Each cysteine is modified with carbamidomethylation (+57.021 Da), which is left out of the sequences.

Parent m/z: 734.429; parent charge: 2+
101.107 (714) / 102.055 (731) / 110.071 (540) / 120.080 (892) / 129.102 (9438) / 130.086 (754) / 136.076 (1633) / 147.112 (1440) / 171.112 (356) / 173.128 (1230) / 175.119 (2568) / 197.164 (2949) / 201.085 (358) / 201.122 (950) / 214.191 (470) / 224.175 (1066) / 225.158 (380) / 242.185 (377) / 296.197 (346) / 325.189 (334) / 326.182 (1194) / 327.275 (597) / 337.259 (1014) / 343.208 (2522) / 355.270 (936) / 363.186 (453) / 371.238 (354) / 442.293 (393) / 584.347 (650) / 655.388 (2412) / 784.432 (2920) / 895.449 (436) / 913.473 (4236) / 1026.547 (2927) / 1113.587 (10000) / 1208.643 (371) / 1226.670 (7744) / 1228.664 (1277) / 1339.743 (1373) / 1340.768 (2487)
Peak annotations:
m/z 175.119: y1 +R
m/z 343.208: y3 +PA
m/z 584.347: y5 +LQ
m/z 655.388: y6 +A
m/z 784.432: y7 +E
m/z 913.473: y8 +E
m/z 1026.547: y9 +L
m/z 1113.587: y10 +S
m/z 1226.670: y11 +L
m/z 1339.743: y12 +L
m/z 242.185: b2 +KL
m/z 355.270: b3 +L
m/z 326.182: y3-NH3
m/z 895.449: y8-H2O
m/z 1208.643: y11-H2O
m/z 224.175: b2-H2O
m/z 225.158: b2-NH3
m/z 337.259: b3-H2O
m/z 101.107: a1
m/z 214.191: a2
m/z 327.275: a3
m/z 173.128: LS-CO internal
m/z 201.085: EA internal
m/z 201.122: LS internal
m/z 102.055: imm. E
Candidates:
* KLLSLEEALQPAR [0.99]
Chemical formula: C65H114N18O20; Theoretical neutral mass: 1466.8457 Da; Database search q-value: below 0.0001; Order not shown by the fragments: L9-Q10, P11-A12

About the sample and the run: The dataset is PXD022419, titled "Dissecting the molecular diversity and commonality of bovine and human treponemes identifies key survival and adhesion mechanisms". Sample conditions: material: cell pellet. Cleaved with trypsin. Acquired on Q Exactive.